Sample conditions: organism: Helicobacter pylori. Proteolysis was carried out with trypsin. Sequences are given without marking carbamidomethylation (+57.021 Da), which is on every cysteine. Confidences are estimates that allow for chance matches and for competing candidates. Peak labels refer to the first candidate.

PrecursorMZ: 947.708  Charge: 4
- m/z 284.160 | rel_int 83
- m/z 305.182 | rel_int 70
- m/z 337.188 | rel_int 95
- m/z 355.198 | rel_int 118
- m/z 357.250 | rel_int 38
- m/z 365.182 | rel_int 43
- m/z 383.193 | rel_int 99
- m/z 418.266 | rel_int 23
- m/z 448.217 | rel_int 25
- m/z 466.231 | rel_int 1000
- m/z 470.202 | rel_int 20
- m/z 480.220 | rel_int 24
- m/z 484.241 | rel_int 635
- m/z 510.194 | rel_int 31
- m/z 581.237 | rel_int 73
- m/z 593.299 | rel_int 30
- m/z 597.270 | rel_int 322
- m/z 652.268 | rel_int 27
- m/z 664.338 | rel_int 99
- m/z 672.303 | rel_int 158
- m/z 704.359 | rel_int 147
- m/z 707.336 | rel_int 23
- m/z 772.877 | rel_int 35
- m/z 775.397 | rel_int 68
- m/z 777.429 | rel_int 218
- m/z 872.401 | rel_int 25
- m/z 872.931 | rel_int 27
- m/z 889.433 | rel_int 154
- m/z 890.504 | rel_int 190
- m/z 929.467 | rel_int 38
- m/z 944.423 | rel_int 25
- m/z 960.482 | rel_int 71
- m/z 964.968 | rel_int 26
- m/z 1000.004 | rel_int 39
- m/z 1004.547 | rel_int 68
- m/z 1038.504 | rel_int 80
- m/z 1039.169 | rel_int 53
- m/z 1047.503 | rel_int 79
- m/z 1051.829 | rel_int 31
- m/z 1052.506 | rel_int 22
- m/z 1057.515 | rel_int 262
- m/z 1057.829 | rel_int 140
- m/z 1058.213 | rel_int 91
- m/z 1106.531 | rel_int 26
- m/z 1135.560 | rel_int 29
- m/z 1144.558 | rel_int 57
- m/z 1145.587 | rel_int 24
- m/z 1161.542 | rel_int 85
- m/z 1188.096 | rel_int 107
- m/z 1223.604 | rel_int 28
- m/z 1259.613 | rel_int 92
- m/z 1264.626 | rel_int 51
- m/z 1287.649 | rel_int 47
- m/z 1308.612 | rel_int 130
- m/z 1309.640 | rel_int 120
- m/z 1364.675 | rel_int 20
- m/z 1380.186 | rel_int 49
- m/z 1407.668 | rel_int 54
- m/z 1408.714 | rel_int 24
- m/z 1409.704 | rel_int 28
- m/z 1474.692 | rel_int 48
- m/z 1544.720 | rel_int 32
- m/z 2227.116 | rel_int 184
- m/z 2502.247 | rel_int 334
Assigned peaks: 2502.247 -> y25, 1057.515 -> y21++, 2227.116 -> y22, 889.433 -> y9, 704.359 -> y7, 1308.612 -> y13, 1161.542 -> y12, 1038.504 -> y33+++, 1047.503 -> y11, 960.482 -> y10, 305.182 -> y3, 775.397 -> y8, 1407.668 -> y14, 1000.004 -> y20++, 772.877 -> y15++, 1544.720 -> y15, 448.217 -> VFNS internal, 872.401 -> y9-NH3, 418.266 -> y4, 470.202 -> PSGNGG internal
Best candidate: QASVTMGPSGNGGAAGAFLDAALAQHVFNSANAGNDLSAK
Estimated confidence: 90%
PTMs: none; Theoretical neutral mass: 3786.8020 Da; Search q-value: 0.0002; Source protein: Hop family adhesin AlpB (alpB, A0A7K1P1C6); Location: 237-276; Species: Helicobacter pylori; Measured neutral mass: 3786.803 Da; Order taken from the database: Q1-G7, P8-A15, G16-F18, A21-Q25, G34-D36, S38-K40